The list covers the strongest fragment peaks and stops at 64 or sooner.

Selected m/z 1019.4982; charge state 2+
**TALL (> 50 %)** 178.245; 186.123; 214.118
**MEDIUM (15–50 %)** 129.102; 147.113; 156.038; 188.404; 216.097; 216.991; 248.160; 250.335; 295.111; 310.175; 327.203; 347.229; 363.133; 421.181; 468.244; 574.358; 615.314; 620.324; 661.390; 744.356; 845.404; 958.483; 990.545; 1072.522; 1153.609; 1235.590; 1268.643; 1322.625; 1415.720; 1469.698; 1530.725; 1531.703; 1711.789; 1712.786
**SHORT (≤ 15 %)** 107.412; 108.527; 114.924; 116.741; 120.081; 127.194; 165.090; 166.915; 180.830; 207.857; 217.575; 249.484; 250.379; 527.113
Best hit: NVLGGQFSYNLTEFSAYK
Certainty: very high
Modifications: none; Chemical formula: C94H136N22O29; Mass error: -1.2 ppm; Intensity explained: 45%; Cleavages seen: 13 of 17; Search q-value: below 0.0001
Assigned peaks:
- 120.081: immonium F
- 129.102: y1-H2O
- 147.113: y1
- 186.123: a2
- 214.118: b2
- 310.175: y2
- 327.203: b3
- 468.244: y4
- 615.314: y5
- 744.356: y6
- 845.404: y7
- 958.483: y8
- 1072.522: y9
- 1235.590: y10
- 1322.625: y11
- 1469.698: y12
- 1711.789: y15
- 1712.786: y15 isotope
Another precursor seems to contribute: TNM[+15.9949]FDFDYSELSGAVVTK, charge 2, m/z 1020.47; its peaks: b2 216.097, y2 248.160, y3 347.229, b3 363.133, y6 574.358, y7 661.390, y10 990.545, y11 1153.609, y14 1530.725

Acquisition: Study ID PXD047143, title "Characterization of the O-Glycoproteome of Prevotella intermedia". The sample is from Prevotella intermedia ATCC 25611 = DSM 20706. Conditions of this sample: strain: ATCC 25611. The digest was prepared with trypsin. Recorded on Orbitrap Fusion Lumos.